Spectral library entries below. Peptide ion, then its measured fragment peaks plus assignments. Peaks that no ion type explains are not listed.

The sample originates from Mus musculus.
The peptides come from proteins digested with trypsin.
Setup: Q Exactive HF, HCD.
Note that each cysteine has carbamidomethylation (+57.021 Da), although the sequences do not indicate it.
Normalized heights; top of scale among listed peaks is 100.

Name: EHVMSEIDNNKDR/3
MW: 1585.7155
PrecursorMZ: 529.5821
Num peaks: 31
110.072 42 imm(H)
158.093 10 y1-NH3
175.119 69 y1
189.087 7 internal SE-CO
199.072 10 internal SE-H2O
203.122 20 internal VM-CO
209.140 10 internal HV-CO
217.082 14 internal SE
231.116 7 internal VM
237.135 8 internal HV
239.114 6 a2
249.099 100 b2-H2O
267.109 59 b2
290.146 16 y2
348.167 30 b3-H2O
366.178 33 b3
418.242 16 y3
479.208 7 b4-H2O
515.258 9 y4-NH3
532.285 18 y4
566.241 7 b5-H2O
584.249 6 b5
629.301 15 y5-NH3
646.328 33 y5
695.284 8 b6-H2O
744.328 19 y6-NH3
761.355 45 y6
874.440 21 y7
1003.483 7 y8
1004.486 7 y8 13C
1090.514 20 y9
Certainty: very strong, 99%